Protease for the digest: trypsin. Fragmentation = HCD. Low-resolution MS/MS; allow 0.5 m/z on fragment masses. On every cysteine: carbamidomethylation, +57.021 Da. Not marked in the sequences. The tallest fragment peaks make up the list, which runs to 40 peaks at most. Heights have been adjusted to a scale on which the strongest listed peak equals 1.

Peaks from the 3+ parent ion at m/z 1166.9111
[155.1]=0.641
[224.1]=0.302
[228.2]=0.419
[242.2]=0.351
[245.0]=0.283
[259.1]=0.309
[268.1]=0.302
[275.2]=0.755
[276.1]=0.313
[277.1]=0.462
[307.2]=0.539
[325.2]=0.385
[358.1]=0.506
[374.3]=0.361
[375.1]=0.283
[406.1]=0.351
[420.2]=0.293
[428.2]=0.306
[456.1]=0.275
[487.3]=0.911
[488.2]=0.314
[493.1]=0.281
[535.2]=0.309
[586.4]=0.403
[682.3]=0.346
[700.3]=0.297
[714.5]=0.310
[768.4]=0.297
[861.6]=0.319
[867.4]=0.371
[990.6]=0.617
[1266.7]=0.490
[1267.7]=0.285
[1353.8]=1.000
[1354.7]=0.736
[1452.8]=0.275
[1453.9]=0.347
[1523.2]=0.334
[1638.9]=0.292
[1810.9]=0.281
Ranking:
1) GPSTLDELFEELDKNGDGEVSFEEFQVLVKK - firm
Monoisotopic mass: 3497.7090 Da
Matched intensity: 63%
Order taken from the database: G1-P2, T4-L5, D6-E7, L8-N15, G16-D17, G18-E19, F22-E23
Peak assignments:
[155.1]=0.641 = b2
[224.1]=0.302 = b3-H2O
[228.2]=0.419 = unknown
[242.2]=0.351 = b3
[245.0]=0.283 = unknown
[259.1]=0.309 = unknown
[268.1]=0.302 = unknown
[275.2]=0.755 = y2
[276.1]=0.313 = unknown
[277.1]=0.462 = unknown
[307.2]=0.539 = unknown
[325.2]=0.385 = b4-H2O
[358.1]=0.506 = unknown
[374.3]=0.361 = y3
[375.1]=0.283 = unknown
[406.1]=0.351 = unknown
[420.2]=0.293 = unknown
[428.2]=0.306 = a5
[456.1]=0.275 = b5
[487.3]=0.911 = y4
[488.2]=0.314 = y4+i
[493.1]=0.281 = unknown
[535.2]=0.309 = unknown
[586.4]=0.403 = y5
[682.3]=0.346 = b7-H2O
[700.3]=0.297 = b7
[714.5]=0.310 = y6
[768.4]=0.297 = unknown
[861.6]=0.319 = y7
[867.4]=0.371 = unknown
[990.6]=0.617 = y8
[1266.7]=0.490 = y10
[1267.7]=0.285 = y10+i
[1353.8]=1.000 = y11
[1354.7]=0.736 = y11+i
[1452.8]=0.275 = y12
[1453.9]=0.347 = unknown
[1523.2]=0.334 = unknown
[1638.9]=0.292 = y14
[1810.9]=0.281 = y16